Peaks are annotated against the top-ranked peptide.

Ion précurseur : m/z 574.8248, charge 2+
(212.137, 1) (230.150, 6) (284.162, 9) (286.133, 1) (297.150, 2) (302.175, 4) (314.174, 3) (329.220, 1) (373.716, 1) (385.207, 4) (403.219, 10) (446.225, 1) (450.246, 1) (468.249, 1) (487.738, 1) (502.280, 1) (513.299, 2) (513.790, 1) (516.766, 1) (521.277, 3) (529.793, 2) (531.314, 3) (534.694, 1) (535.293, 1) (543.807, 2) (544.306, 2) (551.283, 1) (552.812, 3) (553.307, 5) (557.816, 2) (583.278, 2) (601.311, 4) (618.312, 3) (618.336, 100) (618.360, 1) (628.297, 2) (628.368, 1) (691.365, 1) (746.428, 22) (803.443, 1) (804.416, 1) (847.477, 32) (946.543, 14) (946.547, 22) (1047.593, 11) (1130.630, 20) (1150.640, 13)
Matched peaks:
y3 +QFR 450.246
y4 +A 521.277
y5 +P 618.336
y6 +K 746.428
y6++ 373.716
y7 +T 847.477
y8 +V 946.547
y9 +T 1047.593
b3 +TTV 302.175
b4 +T 403.219
b5 +K 531.314
b6 +P 628.368
y5-NH3 601.311
b3-H2O 284.162
b4-H2O 385.207
b5-H2O 513.299
int(TK-H2O) 212.137
int(TK) 230.150
int(VTK) 329.220
Assignment: TTVTKPAQFR 99%
Modifications: none
Molecular formula: C51H85N15O15
Calculated monoisotopic mass: 1147.6350 Da
Error: +0.1 ppm
Matched intensity: 72%
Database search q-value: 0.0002

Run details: Sample: Caulobacter vibrioides NA1000. Conditions of this sample: strain: NA1000; medium: PYE. Proteolysis: trypsin. Acquisition instrument: timsTOF Pro.